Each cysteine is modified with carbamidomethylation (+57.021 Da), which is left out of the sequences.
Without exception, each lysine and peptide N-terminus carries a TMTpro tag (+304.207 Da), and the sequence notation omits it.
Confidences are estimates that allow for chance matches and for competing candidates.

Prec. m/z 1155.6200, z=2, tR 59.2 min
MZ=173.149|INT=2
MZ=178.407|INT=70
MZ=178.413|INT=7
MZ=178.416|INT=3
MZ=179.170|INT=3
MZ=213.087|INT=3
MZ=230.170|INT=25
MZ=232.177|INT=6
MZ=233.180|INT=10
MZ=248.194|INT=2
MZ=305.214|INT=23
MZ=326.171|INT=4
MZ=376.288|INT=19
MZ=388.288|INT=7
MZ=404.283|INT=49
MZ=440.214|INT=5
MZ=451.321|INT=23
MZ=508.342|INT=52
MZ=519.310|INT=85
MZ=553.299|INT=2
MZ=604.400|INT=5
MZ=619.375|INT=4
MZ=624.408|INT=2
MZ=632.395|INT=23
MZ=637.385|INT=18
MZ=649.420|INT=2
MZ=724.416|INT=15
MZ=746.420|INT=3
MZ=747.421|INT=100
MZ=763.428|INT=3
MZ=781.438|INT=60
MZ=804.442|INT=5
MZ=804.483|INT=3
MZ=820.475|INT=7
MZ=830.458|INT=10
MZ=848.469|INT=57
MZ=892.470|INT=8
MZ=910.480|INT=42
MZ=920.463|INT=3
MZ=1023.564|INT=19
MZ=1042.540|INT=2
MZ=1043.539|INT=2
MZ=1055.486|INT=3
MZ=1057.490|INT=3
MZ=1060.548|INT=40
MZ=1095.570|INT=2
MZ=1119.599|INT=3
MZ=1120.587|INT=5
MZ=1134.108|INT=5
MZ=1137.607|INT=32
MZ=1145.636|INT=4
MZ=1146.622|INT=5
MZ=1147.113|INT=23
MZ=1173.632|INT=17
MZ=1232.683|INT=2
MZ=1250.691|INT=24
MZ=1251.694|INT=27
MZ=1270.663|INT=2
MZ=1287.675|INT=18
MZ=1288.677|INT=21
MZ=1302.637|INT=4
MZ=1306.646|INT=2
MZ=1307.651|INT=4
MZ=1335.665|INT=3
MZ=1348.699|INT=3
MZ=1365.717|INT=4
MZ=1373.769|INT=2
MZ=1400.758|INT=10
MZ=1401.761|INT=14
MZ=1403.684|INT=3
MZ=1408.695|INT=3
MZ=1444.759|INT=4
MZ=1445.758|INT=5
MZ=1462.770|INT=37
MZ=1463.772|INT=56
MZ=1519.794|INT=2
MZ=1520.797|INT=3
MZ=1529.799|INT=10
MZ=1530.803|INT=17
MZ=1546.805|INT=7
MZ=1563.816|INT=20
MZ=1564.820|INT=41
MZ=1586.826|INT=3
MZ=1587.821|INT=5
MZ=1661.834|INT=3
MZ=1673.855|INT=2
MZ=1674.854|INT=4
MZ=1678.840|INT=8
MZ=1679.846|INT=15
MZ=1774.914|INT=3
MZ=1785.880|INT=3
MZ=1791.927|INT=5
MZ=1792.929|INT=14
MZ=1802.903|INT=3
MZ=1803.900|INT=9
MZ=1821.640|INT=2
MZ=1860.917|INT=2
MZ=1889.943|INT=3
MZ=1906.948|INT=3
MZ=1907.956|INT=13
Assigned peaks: 451.321 y1 +K | 508.342 y2 +G | 637.385 y3 +E | 724.416 y4 +S | 781.438 y5 +G | 910.480 y6 +E | 1023.564 y7 +I | 1137.607 y8 +N | 1250.691 y9 +I | 1365.717 y10 +D | 1462.770 y11 +P | 1563.816 y12 +T | 1678.840 y13 +D | 1791.927 y14 +I | 1906.948 y15 +D | 404.283 b1 +V | 519.310 b2 +D | 632.395 b3 +I | 747.421 b4 +D | 848.469 b5 +T | 1060.548 b7 +PD | 1173.632 b8 +I | 1287.675 b9 +N | 1400.758 b10 +I | 1529.799 b11 +E | 1586.826 b12 +G | 1673.855 b13 +S | 1802.903 b14 +E | 619.375 y3-H2O | 763.428 y5-H2O | 892.470 y6-H2O | 1119.599 y8-H2O | 1120.587 y8-NH3 | 1232.683 y9-H2O | 1348.699 y10-NH3 | 1444.759 y11-H2O | 1546.805 y12-NH3 | 1661.834 y13-NH3 | 1774.914 y14-NH3 | 1889.943 y15-NH3 | 830.458 b5-H2O | 1042.540 b7-H2O | 1785.880 b14-NH3 | 376.288 a1 | 604.400 a3 | 820.475 a5 | 1145.636 a8 | 1146.622 p-H2O++ | 1147.113 p-NH3++ | 213.087 int PD | 326.171 int PDI | 440.214 int PDIN | 553.299 int PDINI | 305.214 whole tag | 1043.539 b7-H2O iso1 | 1251.694 y9 iso1 | 1288.677 b9 iso1 | 1401.761 b10 iso1 | 1445.758 y11-H2O iso1 | 1463.772 y11 iso1 | 1530.803 b11 iso1 | 1587.821 b12 iso1 | 1674.854 b13 iso1 | 1679.846 y13 iso1
Rank 1: VDIDTPDINIEGSEGK - 99%
Modifications: only the fixed ones; Calculated monoisotopic mass: 2309.2248 Da; Precursor mass error: +0.3 ppm; Explained intensity: 80%; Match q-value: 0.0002; Species: Homo sapiens; Neutral mass: 2309.225 Da; Order not shown by the fragments: none

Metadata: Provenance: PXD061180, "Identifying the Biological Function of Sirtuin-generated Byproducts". Taxon: Homo sapiens. Digested with trypsin. Instrument used: Orbitrap Fusion Lumos. Fragmentation used: HCD.